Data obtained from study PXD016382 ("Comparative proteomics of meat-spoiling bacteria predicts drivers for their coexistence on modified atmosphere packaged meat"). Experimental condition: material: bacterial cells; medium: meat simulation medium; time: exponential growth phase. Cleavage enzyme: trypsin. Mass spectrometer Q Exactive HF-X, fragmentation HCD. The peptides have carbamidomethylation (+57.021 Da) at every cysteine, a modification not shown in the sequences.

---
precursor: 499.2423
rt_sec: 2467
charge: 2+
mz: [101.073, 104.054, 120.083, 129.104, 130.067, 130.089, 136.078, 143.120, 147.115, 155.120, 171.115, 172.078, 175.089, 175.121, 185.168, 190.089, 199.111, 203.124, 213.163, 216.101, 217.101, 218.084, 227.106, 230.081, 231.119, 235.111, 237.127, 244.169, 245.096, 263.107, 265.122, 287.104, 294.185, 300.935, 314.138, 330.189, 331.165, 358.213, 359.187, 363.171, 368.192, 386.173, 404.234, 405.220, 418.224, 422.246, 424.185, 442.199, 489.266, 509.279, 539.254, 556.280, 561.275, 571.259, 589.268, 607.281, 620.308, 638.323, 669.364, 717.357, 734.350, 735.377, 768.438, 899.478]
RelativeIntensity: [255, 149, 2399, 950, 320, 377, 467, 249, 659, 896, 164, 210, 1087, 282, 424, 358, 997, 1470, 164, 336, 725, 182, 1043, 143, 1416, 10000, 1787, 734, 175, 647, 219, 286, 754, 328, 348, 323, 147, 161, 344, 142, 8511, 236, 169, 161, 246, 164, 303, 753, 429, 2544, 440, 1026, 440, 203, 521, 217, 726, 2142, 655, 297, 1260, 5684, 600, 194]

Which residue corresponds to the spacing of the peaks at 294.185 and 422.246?
The difference is 128.061, which corresponds to glutamine (Q), residue mass 128.059.

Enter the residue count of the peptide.
8 residues in total.

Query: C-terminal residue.
Lysine [K].

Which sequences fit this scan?
#1 DFPESQFK (confidence 0.99)

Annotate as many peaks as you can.
147.115 [y1+], 294.185 [y2+], 422.246 [y3+], 509.279 [y4+], 638.323 [y5+], 735.377 [y6+], 368.192 [y6++], 263.107 [b2+], 129.104 [y1-H2O+], 130.089 [y1-NH3+], 404.234 [y3-H2O+], 405.220 [y3-NH3+], 620.308 [y5-H2O+], 359.187 [y6-H2O++], 245.096 [b2-H2O+], 235.111 [a2+], 199.111 [internal PE-CO], 216.101 [internal SQ], 227.106 [internal PE], 314.138 [internal PES], 363.171 [internal SQF], 442.199 [internal PESQ], 589.268 [internal PESQF], 101.073 [imm Q], 120.083 [imm F]